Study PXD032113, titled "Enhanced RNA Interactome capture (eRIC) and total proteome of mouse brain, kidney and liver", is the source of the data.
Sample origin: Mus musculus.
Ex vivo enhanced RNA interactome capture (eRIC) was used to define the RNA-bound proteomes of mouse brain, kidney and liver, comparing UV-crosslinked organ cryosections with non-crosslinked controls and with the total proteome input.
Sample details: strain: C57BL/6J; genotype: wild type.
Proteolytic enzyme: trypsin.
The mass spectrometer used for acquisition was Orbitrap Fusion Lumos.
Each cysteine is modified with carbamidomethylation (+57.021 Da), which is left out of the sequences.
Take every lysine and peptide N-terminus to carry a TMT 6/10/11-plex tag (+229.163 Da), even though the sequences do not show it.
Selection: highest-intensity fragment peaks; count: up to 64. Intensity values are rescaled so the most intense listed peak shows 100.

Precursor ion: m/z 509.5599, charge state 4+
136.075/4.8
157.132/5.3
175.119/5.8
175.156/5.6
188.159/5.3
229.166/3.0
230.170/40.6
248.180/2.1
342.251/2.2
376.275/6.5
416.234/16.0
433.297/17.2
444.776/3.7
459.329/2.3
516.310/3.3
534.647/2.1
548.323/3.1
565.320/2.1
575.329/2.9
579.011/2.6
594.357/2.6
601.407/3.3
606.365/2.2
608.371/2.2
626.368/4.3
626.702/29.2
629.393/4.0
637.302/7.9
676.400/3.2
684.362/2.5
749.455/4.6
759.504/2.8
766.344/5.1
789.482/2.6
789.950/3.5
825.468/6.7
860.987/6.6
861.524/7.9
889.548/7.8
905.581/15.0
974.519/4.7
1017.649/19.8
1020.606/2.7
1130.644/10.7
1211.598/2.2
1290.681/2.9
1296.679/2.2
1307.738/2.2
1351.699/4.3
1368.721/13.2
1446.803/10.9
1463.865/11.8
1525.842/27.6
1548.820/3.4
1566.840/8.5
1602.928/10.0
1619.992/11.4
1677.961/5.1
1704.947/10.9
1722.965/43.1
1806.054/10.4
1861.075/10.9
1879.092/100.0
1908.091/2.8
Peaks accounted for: y1+ (376.275), y2+ (433.297), y3+ (548.323), y4+ (905.581), y5+ (1020.606), y6++ (575.329), y8+ (1619.992), y9+++ (579.011), b2+ (416.234), b6+ (1130.644), b8+ (1602.928), y4-NH3++ (444.776), cleaved tag (230.170)
Peptide matches:
* ADIKEDKDGK, 0.99
Modified residues: only the fixed ones
Elemental formula: C78[13C]16H159N17[15N]4O27
Monoisotopic mass: 2034.2132 Da
Error: -1.3 ppm
Share of listed intensity explained: 24%
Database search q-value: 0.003
Protein's organism: Mus musculus
Neutral mass: 2034.210 Da